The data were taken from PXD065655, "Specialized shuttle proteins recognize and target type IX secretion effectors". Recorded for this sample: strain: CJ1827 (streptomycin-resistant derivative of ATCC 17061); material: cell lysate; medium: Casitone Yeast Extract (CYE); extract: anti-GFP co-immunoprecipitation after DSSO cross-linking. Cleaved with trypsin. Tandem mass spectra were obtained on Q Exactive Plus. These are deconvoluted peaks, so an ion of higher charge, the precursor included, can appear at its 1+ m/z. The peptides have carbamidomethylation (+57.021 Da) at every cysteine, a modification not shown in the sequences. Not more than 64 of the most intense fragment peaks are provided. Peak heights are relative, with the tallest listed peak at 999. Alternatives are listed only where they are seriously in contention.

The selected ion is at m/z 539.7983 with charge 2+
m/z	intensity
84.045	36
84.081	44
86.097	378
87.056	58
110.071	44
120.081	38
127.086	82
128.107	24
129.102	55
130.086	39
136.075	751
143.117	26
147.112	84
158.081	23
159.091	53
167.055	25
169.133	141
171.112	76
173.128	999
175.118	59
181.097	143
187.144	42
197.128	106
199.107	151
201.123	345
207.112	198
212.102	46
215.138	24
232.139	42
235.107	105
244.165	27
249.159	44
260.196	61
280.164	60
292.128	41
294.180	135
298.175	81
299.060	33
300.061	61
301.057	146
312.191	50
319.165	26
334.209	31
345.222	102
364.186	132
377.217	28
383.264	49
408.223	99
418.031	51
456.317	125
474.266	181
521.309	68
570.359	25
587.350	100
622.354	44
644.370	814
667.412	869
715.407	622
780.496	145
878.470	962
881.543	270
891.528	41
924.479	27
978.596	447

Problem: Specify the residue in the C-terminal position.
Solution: Arginine, written R.

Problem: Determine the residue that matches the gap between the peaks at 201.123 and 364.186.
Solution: The separation is 163.063, consistent with tyrosine (Y) at residue mass 163.063.

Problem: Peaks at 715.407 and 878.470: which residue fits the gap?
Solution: The spacing of 163.063 matches tyrosine (Y), whose residue mass is 163.063.

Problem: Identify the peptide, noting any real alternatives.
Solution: SIYAGIEIGR
Certainty: 99%

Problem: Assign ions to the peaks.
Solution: 175.118: y1+; 232.139: y2+; 345.222: y3+; 474.266: y4+; 587.350: y5+; 294.180: y5++; 644.370: y6+; 715.407: y7+; 878.470: y8+; 201.123: b2+; 364.186: b3+; 173.128: a2+; 143.117: GI-CO internal; 171.112: GI internal; 207.112: YA-CO internal; 235.107: YA internal; 292.128: YAG internal; 84.045: Imm-E-H2O; 86.097: Imm-L/I; 136.075: Imm-Y

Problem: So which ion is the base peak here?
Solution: mz=173.128; ion=a2+; description=the first 2 residues (SI), charge 1+, minus CO

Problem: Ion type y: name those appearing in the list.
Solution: y1, y2, y3, y4, y5, y6, y7 and y8.

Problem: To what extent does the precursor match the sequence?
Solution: A theoretical m/z of 539.7982 puts the error at +0.2 ppm.